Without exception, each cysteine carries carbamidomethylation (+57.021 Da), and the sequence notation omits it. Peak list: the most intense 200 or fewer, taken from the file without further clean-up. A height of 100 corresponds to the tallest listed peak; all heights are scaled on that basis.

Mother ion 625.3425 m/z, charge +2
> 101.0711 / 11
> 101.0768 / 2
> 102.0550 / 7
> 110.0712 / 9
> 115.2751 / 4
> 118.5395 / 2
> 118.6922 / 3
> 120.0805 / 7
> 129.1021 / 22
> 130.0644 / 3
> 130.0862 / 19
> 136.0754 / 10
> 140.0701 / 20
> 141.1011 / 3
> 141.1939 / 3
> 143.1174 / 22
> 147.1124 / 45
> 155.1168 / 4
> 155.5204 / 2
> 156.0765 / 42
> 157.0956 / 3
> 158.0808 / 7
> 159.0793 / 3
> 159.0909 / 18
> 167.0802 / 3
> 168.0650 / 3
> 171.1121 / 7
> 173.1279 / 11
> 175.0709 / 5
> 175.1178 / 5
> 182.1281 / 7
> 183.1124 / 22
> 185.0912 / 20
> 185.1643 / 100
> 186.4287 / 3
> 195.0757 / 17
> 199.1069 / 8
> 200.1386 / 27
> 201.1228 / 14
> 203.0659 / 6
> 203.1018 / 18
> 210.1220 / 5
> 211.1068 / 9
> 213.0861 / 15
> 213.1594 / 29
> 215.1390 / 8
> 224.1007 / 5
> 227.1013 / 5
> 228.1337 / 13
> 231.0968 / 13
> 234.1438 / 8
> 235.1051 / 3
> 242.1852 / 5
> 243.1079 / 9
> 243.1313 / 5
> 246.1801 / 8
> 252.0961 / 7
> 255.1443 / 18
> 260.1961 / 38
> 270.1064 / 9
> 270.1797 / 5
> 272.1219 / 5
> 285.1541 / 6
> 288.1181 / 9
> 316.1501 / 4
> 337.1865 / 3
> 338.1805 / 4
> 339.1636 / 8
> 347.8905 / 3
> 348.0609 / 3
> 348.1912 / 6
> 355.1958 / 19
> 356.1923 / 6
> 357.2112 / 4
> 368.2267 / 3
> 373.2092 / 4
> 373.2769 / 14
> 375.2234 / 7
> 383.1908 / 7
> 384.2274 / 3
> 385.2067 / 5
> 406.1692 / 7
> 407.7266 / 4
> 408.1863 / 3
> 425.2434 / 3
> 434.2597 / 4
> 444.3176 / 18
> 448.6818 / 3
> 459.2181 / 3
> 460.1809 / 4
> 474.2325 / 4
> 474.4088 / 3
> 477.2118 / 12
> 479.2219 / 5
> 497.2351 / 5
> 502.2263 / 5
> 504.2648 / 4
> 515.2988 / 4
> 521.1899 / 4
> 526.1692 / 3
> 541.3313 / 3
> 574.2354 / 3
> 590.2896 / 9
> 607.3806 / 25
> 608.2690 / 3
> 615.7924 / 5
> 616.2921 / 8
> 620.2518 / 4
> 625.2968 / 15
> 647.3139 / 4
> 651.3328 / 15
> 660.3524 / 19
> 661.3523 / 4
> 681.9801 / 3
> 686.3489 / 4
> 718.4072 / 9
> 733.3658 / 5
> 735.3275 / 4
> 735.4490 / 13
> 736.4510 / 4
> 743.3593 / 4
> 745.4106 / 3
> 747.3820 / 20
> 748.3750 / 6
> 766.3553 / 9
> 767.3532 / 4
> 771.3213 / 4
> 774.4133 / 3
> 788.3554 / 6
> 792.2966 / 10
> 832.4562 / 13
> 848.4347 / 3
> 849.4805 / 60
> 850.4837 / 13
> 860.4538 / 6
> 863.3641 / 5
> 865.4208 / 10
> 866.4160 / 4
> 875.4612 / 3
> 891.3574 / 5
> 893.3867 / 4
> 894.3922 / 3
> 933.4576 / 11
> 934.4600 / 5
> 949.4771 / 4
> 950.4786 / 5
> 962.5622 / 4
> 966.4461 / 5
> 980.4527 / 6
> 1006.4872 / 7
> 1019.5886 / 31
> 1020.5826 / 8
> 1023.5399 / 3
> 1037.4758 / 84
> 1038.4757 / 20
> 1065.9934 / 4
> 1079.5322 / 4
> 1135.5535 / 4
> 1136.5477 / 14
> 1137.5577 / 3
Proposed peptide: ETGLNQYAILK (0.99)
Modified residues: none; Monoisotopic mass: 1248.6714 Da; Precursor mass error: -0.8 ppm; Explained intensity: 29%; Cleavages seen: 9 of 10; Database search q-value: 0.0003; Neutral mass: 1248.670 Da; Residues the ladder does not order: E1-T2
Fragment annotation:
| m/z | ion |
|---|---|
| 849.4805 | y7 |
| 147.1124 | y1 |
| 260.1961 | y2 |
| 1019.5886 | y9 |
| 607.3806 | y5 |
| 129.1021 | y1-H2O |
| 130.0862 | y1-NH3 |
| 203.1018 | a2 |
| 444.3176 | y4 |
| 213.0861 | b2-H2O |
| 373.2769 | y3 |
| 832.4562 | y7-NH3 |
| 231.0968 | b2 |
| 850.4837 | y7 M+1 |
| 101.0711 | imm Q |
| 136.0754 | imm Y |
| 718.4072 | y6-NH3 |
| 288.1181 | b3 |
| 270.1064 | b3-H2O |
| 406.1692 | internal-NQY |
| 383.1908 | b4-H2O |
| 102.0550 | a1 |
| 788.3554 | b7-H2O |
| 348.1912 | internal-YAI |
| 356.1923 | internal-LNQ |
| 285.1541 | internal-GLN |
| 497.2351 | b5-H2O |
| 242.1852 | y2-H2O |
| 962.5622 | y8 |
| 425.2434 | y7²⁺ |
| 368.2267 | y6²⁺ |
Likely also present: LVGDVDFEEVK [z=2] - b2 213.1594, y2 246.1801, b3 270.1797, y3 375.2234, b4 385.2067, y4 504.2648, y5 651.3328, y6 766.3553, y8 980.4527, y9 1037.4758, y10 1136.5477

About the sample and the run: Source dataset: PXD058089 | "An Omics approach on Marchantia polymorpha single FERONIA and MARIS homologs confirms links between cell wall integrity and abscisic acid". Sample source (organism): Marchantia polymorpha. Sample details: run type: fraction series; material: thallus with rhizoids; pooled conditions: Tak-1, Tak-2, Mpfer-1, Mpmri-1; extract: strong cation exchange fractionation; fraction: SCX fraction 5. Enzymatic digestion was performed using trypsin. Instrument: Q Exactive Plus, HCD.